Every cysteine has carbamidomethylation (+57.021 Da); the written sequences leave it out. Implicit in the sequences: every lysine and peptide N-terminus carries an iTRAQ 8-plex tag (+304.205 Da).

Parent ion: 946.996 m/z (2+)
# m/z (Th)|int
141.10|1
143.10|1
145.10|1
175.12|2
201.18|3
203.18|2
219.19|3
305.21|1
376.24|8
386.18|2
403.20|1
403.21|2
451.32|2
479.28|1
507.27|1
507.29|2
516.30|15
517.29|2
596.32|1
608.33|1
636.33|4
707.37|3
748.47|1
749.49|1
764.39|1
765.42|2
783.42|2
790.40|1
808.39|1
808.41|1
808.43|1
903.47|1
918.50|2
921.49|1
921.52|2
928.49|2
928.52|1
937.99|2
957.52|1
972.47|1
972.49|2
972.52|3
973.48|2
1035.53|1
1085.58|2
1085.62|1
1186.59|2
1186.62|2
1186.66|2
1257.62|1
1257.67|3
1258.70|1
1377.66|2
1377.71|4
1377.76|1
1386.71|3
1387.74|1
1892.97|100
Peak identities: 175.12 = y1, 403.21 = y3, 516.30 = y4, 972.49 = y10, 1085.58 = y11, 1186.62 = y12, 1257.67 = y13, 1386.71 = y14, 376.24 = b1, 507.29 = b2, 636.33 = b3, 707.37 = b4, 808.41 = b5, 921.49 = b6, 1035.53 = b8, 1377.71 = b12, 386.18 = y3-NH3, 783.42 = y7-H2O, 790.40 = b5-H2O, 608.33 = a3, 937.99 = precursor-H2O^2, 1892.97 = precursor, 305.21 = intact tag
Top hit: AMEATIGGGGLDLPMR [0.99]
Calculated mass: 1891.9803 Da
Bond coverage: 10 of 15
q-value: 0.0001
Stretches of unproven order: G9-D12, P14-M15

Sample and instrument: Source species: Arachis hypogaea. Proteins were digested with trypsin. Recorded on TripleTOF 5600.